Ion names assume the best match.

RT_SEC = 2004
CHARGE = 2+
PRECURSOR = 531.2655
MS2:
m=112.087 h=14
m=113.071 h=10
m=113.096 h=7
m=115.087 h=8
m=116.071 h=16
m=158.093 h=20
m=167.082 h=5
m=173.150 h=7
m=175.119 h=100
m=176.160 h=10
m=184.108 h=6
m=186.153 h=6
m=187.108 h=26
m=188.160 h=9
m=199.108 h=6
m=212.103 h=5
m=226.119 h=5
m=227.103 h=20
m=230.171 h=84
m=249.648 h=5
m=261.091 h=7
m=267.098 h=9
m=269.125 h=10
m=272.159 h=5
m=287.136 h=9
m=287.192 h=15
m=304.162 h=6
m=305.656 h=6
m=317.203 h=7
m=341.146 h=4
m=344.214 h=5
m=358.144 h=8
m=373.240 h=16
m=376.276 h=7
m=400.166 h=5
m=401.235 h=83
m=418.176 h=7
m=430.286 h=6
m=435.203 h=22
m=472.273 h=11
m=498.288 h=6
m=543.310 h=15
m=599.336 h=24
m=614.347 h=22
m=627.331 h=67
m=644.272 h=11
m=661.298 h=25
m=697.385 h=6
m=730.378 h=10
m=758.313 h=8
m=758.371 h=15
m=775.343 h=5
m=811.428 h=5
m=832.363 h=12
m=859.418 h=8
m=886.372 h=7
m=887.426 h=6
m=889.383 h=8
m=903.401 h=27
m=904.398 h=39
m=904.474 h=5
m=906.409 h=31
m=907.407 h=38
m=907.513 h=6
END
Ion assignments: {"112.087": "immonium R-NH3", "158.093": "y1-NH3", "175.119": "y1", "184.108": "internal-NP-CO", "199.108": "internal-PE-CO", "212.103": "internal-NP", "227.103": "internal-PE", "230.171": "tag ion", "261.091": "internal-EM", "287.136": "y2-NH3", "287.192": "b1", "304.162": "y2", "341.146": "internal-NPE", "358.144": "internal-PEM", "373.240": "a2", "401.235": "b2", "418.176": "y3-NH3", "435.203": "y3", "498.288": "b3", "599.336": "a4", "627.331": "b4", "644.272": "y5-NH3", "661.298": "y5", "730.378": "a5", "758.313": "y6-NH3", "758.371": "b5", "775.343": "y6"}
Peptide call: [+229.1629]-GNPEMER
Estimated probability: 0.99
Other possibilities: none in contention
Chemical formula: C40[13C]4H73N12[15N]O15S; Calculated mass: 1060.5174 Da; Intensity explained: 59%; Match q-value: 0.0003; Protein match: Phosphoribosylformylglycinamidine synthase (ADE6, P38972); Measured neutral mass: 1060.516 Da

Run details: The biological material was derived from Saccharomyces cerevisiae. The sample: strain: BY4743 (diploid); material: isolated nuclei. Proteolysis: trypsin. Instrument used: Q Exactive.